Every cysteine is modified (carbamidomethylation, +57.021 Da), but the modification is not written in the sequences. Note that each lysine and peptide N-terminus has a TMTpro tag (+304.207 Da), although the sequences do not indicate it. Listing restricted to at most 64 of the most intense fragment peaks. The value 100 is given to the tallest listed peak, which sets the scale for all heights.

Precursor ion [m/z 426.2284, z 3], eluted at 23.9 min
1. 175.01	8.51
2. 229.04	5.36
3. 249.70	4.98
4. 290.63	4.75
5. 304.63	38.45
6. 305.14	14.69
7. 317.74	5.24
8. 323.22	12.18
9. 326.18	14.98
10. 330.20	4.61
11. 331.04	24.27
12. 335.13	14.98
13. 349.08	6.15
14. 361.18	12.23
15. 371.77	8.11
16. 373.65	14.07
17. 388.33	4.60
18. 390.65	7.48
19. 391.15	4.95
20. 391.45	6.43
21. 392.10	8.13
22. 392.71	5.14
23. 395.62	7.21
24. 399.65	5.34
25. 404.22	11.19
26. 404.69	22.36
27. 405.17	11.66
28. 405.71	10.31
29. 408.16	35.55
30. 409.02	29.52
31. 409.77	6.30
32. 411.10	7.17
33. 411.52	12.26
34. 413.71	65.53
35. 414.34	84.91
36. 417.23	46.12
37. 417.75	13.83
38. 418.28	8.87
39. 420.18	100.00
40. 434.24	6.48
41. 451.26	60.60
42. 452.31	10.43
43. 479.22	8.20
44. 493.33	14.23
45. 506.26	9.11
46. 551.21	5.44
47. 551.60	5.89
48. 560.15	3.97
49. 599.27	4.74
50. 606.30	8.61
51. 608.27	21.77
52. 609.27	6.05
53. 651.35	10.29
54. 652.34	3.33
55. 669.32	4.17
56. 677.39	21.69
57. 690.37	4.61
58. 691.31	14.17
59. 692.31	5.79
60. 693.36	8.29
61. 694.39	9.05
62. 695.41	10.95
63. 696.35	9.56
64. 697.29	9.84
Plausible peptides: {"STSTHHFR": "good"}
Modifications: only the fixed ones
Formula: C49[13C]7H86N16[15N]2O16
Error: -0.9 ppm
Protein match: Transcriptional regulator, ArsR family (KY5_0954c, A0A291Q2Y5)
Location: 61-68
Species: Streptomyces formicae
Labelled peaks: 175.01 -> y1 | 305.14 -> y2-NH3 | 349.08 -> y5²⁺ | 392.10 -> b1 | 392.71 -> y6²⁺ | 409.77 -> b5²⁺ | 420.18 -> precursor-H2O³⁺ | 493.33 -> b2 | 697.29 -> y5

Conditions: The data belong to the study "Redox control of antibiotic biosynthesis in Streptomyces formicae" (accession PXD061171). Species: Streptomyces formicae. Experimental condition: material: whole-cell biomass; medium: SFM agar; time: 5 days growth. Digestion of the proteins employed trypsin. Instrument: Orbitrap Eclipse, CID. Fragment m/z values are accurate only to about 0.5.